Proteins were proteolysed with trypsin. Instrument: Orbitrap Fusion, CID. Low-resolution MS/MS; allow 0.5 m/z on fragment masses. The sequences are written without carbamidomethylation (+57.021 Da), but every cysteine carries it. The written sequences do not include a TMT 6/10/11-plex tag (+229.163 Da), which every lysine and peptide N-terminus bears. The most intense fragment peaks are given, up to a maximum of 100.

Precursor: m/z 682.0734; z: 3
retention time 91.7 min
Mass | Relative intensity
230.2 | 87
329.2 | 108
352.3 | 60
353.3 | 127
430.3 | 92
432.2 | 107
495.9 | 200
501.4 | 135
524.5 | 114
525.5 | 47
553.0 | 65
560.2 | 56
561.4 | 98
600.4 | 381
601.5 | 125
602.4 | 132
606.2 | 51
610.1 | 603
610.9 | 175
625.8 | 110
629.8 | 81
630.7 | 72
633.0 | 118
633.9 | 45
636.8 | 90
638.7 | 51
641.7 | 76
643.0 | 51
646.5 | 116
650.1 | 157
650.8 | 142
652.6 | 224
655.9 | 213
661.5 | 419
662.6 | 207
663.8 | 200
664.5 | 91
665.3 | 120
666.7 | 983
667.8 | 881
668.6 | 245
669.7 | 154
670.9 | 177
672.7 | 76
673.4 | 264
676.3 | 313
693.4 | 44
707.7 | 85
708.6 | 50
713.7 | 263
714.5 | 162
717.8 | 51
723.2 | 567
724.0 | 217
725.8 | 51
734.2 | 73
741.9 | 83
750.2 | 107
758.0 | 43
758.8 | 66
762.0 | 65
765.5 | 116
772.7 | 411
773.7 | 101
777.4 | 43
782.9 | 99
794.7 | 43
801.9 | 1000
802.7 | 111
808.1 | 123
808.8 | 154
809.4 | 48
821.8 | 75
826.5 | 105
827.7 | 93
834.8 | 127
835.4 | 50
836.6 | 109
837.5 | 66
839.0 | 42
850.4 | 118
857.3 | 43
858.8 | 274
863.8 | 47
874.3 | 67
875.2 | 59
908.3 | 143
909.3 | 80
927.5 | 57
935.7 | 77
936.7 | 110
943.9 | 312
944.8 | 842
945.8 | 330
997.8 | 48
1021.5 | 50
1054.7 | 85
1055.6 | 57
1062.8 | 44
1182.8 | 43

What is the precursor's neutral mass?
That works out to 2043.198 Da: (m/z − 1.00728) × 3.

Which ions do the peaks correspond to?
ion	m/z
y3	329.2
y4	430.3
b4(2+)	495.9
y5	501.4
b5(2+)	524.5
b6(2+)	553.0
y6	600.4
y6 M+1	601.5
b7(2+)	610.1
y13(2+)	655.9
b8(2+)	666.7
prec-H2O(3+)	676.3
b9(2+)	723.2
b10(2+)	772.7
b11(2+)	808.1
y8	826.5
y14(2+)	834.8
b12(2+)	858.8
b14(2+)	935.7
y10	997.8
y11	1054.7
y11 M+1	1055.6
y12	1182.8

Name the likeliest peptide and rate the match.
FKQQGGNIIVATPGR
Conf.: 99%

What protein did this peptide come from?
ATP-dependent RNA helicase DDX55 (DDX55, Q8NHQ9), residues 130 to 144.

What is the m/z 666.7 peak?
Identity of m/z 666.7: b8(2+) - the first 8 residues (FKQQGGNI), charge 2+.

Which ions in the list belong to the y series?
y3, y4, y5, y6, y8, y10, y11, y12, y13 and y14.

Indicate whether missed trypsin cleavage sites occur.
Uncut after K2; total 1.